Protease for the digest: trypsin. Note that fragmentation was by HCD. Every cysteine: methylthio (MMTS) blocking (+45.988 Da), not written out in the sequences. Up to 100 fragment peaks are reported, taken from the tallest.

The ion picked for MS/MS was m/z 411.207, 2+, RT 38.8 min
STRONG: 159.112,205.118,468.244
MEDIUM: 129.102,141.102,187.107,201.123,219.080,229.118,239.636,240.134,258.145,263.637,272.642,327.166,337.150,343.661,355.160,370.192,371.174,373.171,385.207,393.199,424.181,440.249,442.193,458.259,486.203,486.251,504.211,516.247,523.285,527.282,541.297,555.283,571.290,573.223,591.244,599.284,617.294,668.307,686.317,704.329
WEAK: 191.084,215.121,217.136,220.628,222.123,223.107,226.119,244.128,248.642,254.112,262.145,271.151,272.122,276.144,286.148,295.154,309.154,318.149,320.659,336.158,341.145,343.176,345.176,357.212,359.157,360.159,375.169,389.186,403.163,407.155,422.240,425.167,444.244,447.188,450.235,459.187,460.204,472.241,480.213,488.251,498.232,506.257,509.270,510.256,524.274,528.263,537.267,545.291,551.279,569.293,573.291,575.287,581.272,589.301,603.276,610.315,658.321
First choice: EKDIMSV - 0.95
Elemental formula: C34H60N8O13S; Theoretical neutral mass: 820.4001 Da; Share of listed intensity explained: 49%; Organism: Homo sapiens; Precursor neutral mass: 820.399 Da; Residues the ladder does not order: E1-K2
Assignments: y2-H2O at 187.107, internal-MS-CO at 191.084, internal-DI-CO at 201.123, y2 at 205.118, internal-MS at 219.080, internal-DI at 229.118, b2-H2O at 240.134, internal-KD at 244.128, b2 at 258.145, b5 2+ at 309.154, y3-H2O at 318.149, y3 at 336.158, b6-H2O 2+ at 343.661, a3 at 345.176, b3-H2O at 355.160, internal-KDI at 357.212, internal-DIM at 360.159, b3 at 373.171, internal-DIMS at 447.188, a4 at 458.259, b4-H2O at 468.244, b4 at 486.251, internal-KDIM at 488.251, a5 at 589.301, b5-H2O at 599.284, b5 at 617.294, b6-H2O at 686.317, b6 at 704.329